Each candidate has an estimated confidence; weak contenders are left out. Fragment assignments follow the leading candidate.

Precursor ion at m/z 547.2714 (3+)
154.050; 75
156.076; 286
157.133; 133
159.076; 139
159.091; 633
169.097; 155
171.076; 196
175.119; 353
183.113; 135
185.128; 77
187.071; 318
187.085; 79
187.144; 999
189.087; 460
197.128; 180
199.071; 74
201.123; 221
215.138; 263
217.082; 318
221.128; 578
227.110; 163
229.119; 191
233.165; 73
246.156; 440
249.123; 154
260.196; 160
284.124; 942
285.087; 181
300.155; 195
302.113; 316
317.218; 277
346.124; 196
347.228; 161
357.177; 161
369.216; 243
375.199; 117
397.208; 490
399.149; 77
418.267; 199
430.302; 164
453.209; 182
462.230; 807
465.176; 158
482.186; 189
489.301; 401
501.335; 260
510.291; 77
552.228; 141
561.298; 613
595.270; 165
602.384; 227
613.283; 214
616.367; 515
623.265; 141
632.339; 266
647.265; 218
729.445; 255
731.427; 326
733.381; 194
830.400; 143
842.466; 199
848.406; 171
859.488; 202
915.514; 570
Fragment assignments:
175.119  y1 +R
246.156  y2 +A
375.199  y3 +E
462.230  y4 +S
561.298  y5 +V
632.339  y6 +A
733.381  y7 +T
848.406  y8 +D
215.138  b2 +TI
830.400  y8-H2O
197.128  b2-H2O
187.144  a2
465.176  int. WDY
159.091  W immonium
What it could be:
1) TIWDYLDTAVSEAR (high, 99%)
PTMs: none; Calculated mass: 1638.7890 Da; Precursor error: +2.1 ppm; Intensity explained: 31%; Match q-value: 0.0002
Another precursor seems to contribute: SEPADLIGEIDALGIK/3 at m/z 547.63, with b2 217.082, y2 260.196, y3 317.218, y4 430.302, y5 501.335, b6 613.283, y6 616.367, y7 729.445, y9 915.514

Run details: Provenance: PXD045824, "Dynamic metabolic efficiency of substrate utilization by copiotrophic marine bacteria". The study's record names Alteromonas macleodii and Ruegeria pomeroyi DSS-3. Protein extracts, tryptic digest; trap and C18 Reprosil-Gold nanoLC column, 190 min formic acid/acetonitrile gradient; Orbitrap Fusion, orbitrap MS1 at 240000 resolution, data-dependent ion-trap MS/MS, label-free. Enzyme used for proteolysis: trypsin. Note that the instrument was Orbitrap Fusion.